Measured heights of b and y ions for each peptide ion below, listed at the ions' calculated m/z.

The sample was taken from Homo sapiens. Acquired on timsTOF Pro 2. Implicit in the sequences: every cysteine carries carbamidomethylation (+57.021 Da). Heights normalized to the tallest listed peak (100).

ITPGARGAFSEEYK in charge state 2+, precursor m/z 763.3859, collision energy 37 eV
310.176 ; intensité 82 (y2)
439.219 ; intensité 100 (y3)
724.410 ; intensité 75 (b8)
871.478 ; intensité 50 (b9)
958.510 ; intensité 60 (b10)
1086.521 ; intensité 71 (y9)
1087.553 ; intensité 94 (b11)
1216.596 ; intensité 64 (b12)
1311.633 ; intensité 34 (y12)
1379.659 ; intensité 27 (b13)
1412.680 ; intensité 28 (y13)

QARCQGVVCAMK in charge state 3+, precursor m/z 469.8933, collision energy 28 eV
278.153 ; intensité 46 (y2)
349.190 ; intensité 83 (y3)
400.695 ; intensité 15 (b7++)
509.221 ; intensité 97 (y4)
516.235 ; intensité 61 (b4)
604.788 ; intensité 56 (y10++)
608.289 ; intensité 100 (y5)
631.284 ; intensité 46 (b11++)
640.307 ; intensité 78 (y11++)
644.293 ; intensité 57 (b5)
701.315 ; intensité 33 (b6)
707.358 ; intensité 58 (y6)
764.379 ; intensité 47 (y7)
800.383 ; intensité 39 (b7)
899.452 ; intensité 42 (b8)

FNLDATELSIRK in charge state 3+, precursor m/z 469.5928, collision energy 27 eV
303.214 ; intensité 65 (y2)
416.298 ; intensité 48 (y3)
423.756 ; intensité 44 (y7++)
459.274 ; intensité 65 (y8++)
503.330 ; intensité 53 (y4)
516.788 ; intensité 58 (y9++)
561.267 ; intensité 35 (b5)
573.330 ; intensité 60 (y10++)
616.414 ; intensité 100 (y5)
630.351 ; intensité 32 (y11++)
662.314 ; intensité 28 (b6)
745.457 ; intensité 53 (y6)
791.357 ; intensité 9 (b7)
846.504 ; intensité 25 (y7)
904.441 ; intensité 25 (b8)
917.541 ; intensité 25 (y8)
1032.568 ; intensité 20 (y9)
1145.652 ; intensité 11 (y10)

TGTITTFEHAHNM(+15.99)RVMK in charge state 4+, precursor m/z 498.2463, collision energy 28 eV
260.124 ; intensité 58 (b3)
466.234 ; intensité 40 (y7++)
501.752 ; intensité 47 (y8++)
530.259 ; intensité 100 (b10++)
570.282 ; intensité 54 (y9++)
634.803 ; intensité 57 (y10++)
680.358 ; intensité 38 (y5)
708.337 ; intensité 72 (y11++)
758.861 ; intensité 56 (y12++)
794.401 ; intensité 54 (y6)
809.385 ; intensité 70 (y13++)
916.451 ; intensité 27 (y15++)
931.460 ; intensité 92 (y7)
1002.497 ; intensité 35 (y8)
1139.556 ; intensité 26 (y9)

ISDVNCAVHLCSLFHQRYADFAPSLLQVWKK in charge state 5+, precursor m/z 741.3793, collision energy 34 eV
316.150 ; intensité 16 (b3)
401.253 ; intensité 16 (y6++)
415.219 ; intensité 22 (b4)
461.287 ; intensité 2 (y3)
529.262 ; intensité 8 (b5)
549.837 ; intensité 100 (y9++)
560.355 ; intensité 15 (y4)
658.890 ; intensité 19 (y11++)
688.414 ; intensité 23 (y5)
689.292 ; intensité 22 (b6)
801.498 ; intensité 48 (y6)
914.582 ; intensité 12 (y7)
996.457 ; intensité 21 (b9)
1001.614 ; intensité 22 (y8)
1044.063 ; intensité 22 (y17++)
1098.667 ; intensité 11 (y9)
1136.541 ; intensité 14 (b19++)
1169.704 ; intensité 18 (y10)
1194.055 ; intensité 15 (b20++)

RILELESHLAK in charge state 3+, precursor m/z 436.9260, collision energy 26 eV
278.166 ; intensité 61 (y5++)
331.234 ; intensité 45 (y3)
383.277 ; intensité 29 (b3)
399.229 ; intensité 100 (y7++)
489.772 ; intensité 47 (b8++)
512.319 ; intensité 38 (b4)
520.293 ; intensité 50 (y9++)
546.314 ; intensité 81 (b9++)
555.325 ; intensité 32 (y5)
625.403 ; intensité 42 (b5)
684.367 ; intensité 34 (y6)
754.446 ; intensité 26 (b6)
797.452 ; intensité 35 (y7)
841.478 ; intensité 31 (b7)

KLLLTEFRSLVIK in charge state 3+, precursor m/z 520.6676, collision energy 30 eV
260.197 ; intensité 46 (y2)
359.265 ; intensité 49 (y3)
431.779 ; intensité 96 (y7++)
468.354 ; intensité 27 (b4)
544.827 ; intensité 16 (b9++)
546.824 ; intensité 6 (y9++)
559.381 ; intensité 23 (y5)
569.402 ; intensité 24 (b5)
601.369 ; intensité 74 (b10++)
603.366 ; intensité 70 (y10++)
650.903 ; intensité 54 (b11++)
659.908 ; intensité 46 (y11++)
698.445 ; intensité 24 (b6)
707.445 ; intensité 74 (b12++)
716.450 ; intensité 100 (y12++)
862.551 ; intensité 19 (y7)
991.594 ; intensité 35 (y8)
1092.641 ; intensité 68 (y9)
1205.725 ; intensité 35 (y10)

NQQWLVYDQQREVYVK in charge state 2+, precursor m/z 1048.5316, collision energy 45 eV
371.167 ; intensité 61 (b3)
409.245 ; intensité 90 (y3)
508.313 ; intensité 100 (y4)
557.247 ; intensité 86 (b4)
670.331 ; intensité 77 (b5)
1047.489 ; intensité 45 (b8)
1049.574 ; intensité 29 (y8)
1327.664 ; intensité 62 (y10)
1426.733 ; intensité 46 (y11)

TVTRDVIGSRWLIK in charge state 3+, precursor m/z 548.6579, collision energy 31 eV
260.197 ; intensité 49 (y2)
336.687 ; intensité 49 (b6++)
458.272 ; intensité 44 (b4)
536.337 ; intensité 46 (y9++)
543.307 ; intensité 58 (b10++)
573.299 ; intensité 49 (b5)
636.346 ; intensité 52 (b11++)
671.901 ; intensité 38 (y11++)
672.367 ; intensité 35 (b6)
692.888 ; intensité 60 (b12++)
722.425 ; intensité 50 (y12++)
749.430 ; intensité 100 (b13++)
785.452 ; intensité 57 (b7)
802.493 ; intensité 62 (y6)
842.473 ; intensité 28 (b8)
859.515 ; intensité 26 (y7)

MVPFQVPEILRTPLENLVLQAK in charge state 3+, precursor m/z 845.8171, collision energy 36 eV
231.116 ; intensité 37 (b2)
328.169 ; intensité 55 (b3)
346.208 ; intensité 40 (y3)
457.769 ; intensité 64 (y8++)
459.293 ; intensité 80 (y4)
475.237 ; intensité 82 (b4)
603.296 ; intensité 50 (b5)
671.445 ; intensité 58 (y6)
702.364 ; intensité 64 (b6)
747.954 ; intensité 60 (y13++)
804.496 ; intensité 56 (y14++)
811.460 ; intensité 26 (b14++)
914.531 ; intensité 63 (y8)
917.543 ; intensité 73 (y16++)
928.460 ; intensité 89 (b8)
967.078 ; intensité 44 (y17++)
1027.615 ; intensité 36 (y9)
1031.107 ; intensité 62 (y18++)
1104.641 ; intensité 42 (y19++)
1124.667 ; intensité 35 (y10)
1153.168 ; intensité 100 (y20++)
1154.628 ; intensité 33 (b10)
1225.715 ; intensité 25 (y11)

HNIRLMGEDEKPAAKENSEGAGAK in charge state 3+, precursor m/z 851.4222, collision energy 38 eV
403.230 ; intensité 60 (y5)
615.310 ; intensité 64 (y13++)
662.327 ; intensité 29 (b11++)
845.938 ; intensité 57 (b15++)
990.485 ; intensité 35 (y10)
1010.997 ; intensité 81 (b18++)
1016.486 ; intensité 100 (y20++)
1061.522 ; intensité 99 (y11)
1066.510 ; intensité 49 (b9)
1195.552 ; intensité 91 (b10)
1203.577 ; intensité 68 (b23++)
1323.647 ; intensité 46 (b11)

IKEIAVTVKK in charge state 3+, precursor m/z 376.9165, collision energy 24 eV
238.166 ; intensité 22 (y4++)
242.186 ; intensité 16 (b2)
275.208 ; intensité 16 (y2)
323.218 ; intensité 17 (y6++)
371.229 ; intensité 30 (b3)
374.276 ; intensité 29 (y3)
444.282 ; intensité 10 (y8++)
475.324 ; intensité 100 (y4)
484.313 ; intensité 39 (b4)
508.329 ; intensité 25 (y9++)
555.350 ; intensité 16 (b5)
574.392 ; intensité 28 (y5)
645.429 ; intensité 38 (y6)
654.419 ; intensité 7 (b6)
755.466 ; intensité 16 (b7)
758.513 ; intensité 22 (y7)
887.556 ; intensité 19 (y8)

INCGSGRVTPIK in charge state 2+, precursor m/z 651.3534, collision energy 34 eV
357.250 ; intensité 100 (y3)
388.165 ; intensité 80 (b3)
557.366 ; intensité 72 (y5)
713.467 ; intensité 74 (y6)
745.341 ; intensité 42 (b7)
770.488 ; intensité 34 (y7)
844.409 ; intensité 70 (b8)
857.520 ; intensité 45 (y8)
914.542 ; intensité 59 (y9)
945.457 ; intensité 41 (b9)
1074.572 ; intensité 78 (y10)
1155.594 ; intensité 97 (b11)
1188.615 ; intensité 52 (y11)